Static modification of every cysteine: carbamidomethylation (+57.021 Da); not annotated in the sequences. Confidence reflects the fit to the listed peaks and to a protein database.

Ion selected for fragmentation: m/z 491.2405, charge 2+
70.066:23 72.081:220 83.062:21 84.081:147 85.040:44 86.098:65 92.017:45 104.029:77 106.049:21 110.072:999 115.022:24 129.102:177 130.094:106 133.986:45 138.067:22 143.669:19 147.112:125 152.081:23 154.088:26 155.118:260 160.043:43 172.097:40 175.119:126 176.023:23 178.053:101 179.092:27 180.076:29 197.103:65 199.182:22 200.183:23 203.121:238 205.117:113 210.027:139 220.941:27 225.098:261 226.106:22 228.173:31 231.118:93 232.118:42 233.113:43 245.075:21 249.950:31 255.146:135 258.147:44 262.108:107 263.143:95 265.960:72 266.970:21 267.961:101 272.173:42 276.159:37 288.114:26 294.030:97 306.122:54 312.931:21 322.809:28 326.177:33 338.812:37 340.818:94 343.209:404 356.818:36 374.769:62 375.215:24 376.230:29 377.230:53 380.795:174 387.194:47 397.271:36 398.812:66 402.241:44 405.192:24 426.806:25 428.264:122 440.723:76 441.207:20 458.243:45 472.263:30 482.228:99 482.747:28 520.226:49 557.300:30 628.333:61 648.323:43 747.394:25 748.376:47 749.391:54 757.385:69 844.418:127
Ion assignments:
110.072,imm H
343.209,y_3
225.098,b_2
72.081,imm V
255.146,y_2-NH3
844.418,y_8
175.119,y_1
482.228,prec-H2O^2
757.385,y_7
197.103,a_2
628.333,y_6
458.243,y_4
272.173,y_2
326.177,y_3-NH3
557.300,y_5
70.066,imm P
441.207,y_4-NH3
Suggested sequence: HSEAVDAPR, probability 0.99
Calculated monoisotopic mass: 980.4676 Da; Precursor mass error: -1.1 ppm; Share of listed intensity explained: 39%; Bonds covered: 8 of 8; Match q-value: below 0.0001; Protein: Glutamyl-aminopeptidase (pepA, A0A0H2URN4); Residues: 52-60; Taxon: Streptococcus pneumoniae; Residues the ladder does not order: none

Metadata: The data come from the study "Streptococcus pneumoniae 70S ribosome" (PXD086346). Biological source: Streptococcus pneumoniae TIGR4. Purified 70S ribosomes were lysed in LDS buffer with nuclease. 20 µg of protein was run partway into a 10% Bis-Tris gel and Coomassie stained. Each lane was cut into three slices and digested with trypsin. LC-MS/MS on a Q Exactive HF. Recorded for this sample: strain: TIGR4; material: purified 70S ribosome; genotype: wild type; extract: in-gel trypsin digest, three gel slices. Protease for the digest: trypsin. MS instrument: Q Exactive HF.